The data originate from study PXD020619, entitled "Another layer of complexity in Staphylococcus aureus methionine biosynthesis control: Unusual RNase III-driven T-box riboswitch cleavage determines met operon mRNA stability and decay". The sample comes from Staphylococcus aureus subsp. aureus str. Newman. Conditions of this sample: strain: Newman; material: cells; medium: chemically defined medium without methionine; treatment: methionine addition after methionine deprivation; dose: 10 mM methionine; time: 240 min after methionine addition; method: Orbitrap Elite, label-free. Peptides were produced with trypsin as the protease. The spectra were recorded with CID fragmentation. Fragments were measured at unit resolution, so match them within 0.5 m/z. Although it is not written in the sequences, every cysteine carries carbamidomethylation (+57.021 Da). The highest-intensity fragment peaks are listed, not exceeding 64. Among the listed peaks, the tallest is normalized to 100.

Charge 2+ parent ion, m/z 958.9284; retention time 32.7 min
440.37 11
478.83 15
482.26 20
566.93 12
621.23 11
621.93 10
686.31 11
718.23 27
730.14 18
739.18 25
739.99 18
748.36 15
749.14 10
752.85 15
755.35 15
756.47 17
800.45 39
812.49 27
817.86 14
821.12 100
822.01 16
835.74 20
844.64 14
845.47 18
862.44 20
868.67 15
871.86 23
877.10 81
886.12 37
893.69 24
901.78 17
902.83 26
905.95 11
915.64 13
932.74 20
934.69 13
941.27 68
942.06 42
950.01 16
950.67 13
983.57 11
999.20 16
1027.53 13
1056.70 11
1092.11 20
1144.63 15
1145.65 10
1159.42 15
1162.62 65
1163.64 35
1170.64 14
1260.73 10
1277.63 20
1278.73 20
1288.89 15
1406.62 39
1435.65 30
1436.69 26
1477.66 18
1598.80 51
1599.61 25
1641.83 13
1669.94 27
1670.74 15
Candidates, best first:
- IYYAEDYHNHEYATK 0.99
Mods: none | Calculated monoisotopic mass: 1915.8377 Da | Mass error: +2.4 ppm | Explained intensity: 41% | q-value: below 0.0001 | Protein: ComE operon protein 2 (comEB, A0A0H3K8F5) | Residues: 113-127 | Organism: Staphylococcus aureus | Order taken from the database: I1-Y2, Y7-H8, H10-E11, A13-T14
Peak identities:
mz,ion
482.26,y(4)
748.36,y(6)
862.44,y(7)
1162.62,y(9)
1277.63,y(10)
1406.62,y(11)
1477.66,y(12)
821.12,y(13)++
440.37,b(3)
755.35,b(6)
1435.65,b(11)
1598.80,b(12)
886.12,b(14)++
845.47,y(7)-NH3
1144.63,y(9)-H2O
1027.53,a(8)
950.01,p-H2O++
1145.65,y(9)-H2O isotope
1163.64,y(9) isotope
1436.69,b(11) isotope
1599.61,b(12) isotope